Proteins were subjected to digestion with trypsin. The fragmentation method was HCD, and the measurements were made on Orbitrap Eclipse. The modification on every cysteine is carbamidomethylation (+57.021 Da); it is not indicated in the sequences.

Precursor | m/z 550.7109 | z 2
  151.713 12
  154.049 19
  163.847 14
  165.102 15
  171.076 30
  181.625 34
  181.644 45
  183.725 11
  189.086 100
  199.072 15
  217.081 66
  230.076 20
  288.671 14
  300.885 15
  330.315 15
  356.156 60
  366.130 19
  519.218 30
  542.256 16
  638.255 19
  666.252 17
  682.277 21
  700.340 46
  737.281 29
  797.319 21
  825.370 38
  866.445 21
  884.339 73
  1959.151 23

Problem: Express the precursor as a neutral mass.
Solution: In daltons, 1099.407, from (m/z − 1.00728) × 2.

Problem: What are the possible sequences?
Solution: {"SESDYYHAE": "confident"}

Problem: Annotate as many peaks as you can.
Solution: 356.156 = y3+, 519.218 = y4+, 682.277 = y5+, 884.339 = y7+, 217.081 = b2+, 199.072 = b2-H2O+, 189.086 = a2+, 366.130 = int(SDY)

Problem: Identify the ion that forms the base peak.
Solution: The ion observed at m/z 189.086 is a2+. It represents the first 2 residues (SE), charge 1+, minus CO.

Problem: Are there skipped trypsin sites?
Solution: None were missed.

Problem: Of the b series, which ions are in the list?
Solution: b2.

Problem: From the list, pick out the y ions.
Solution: y3, y4, y5 and y7.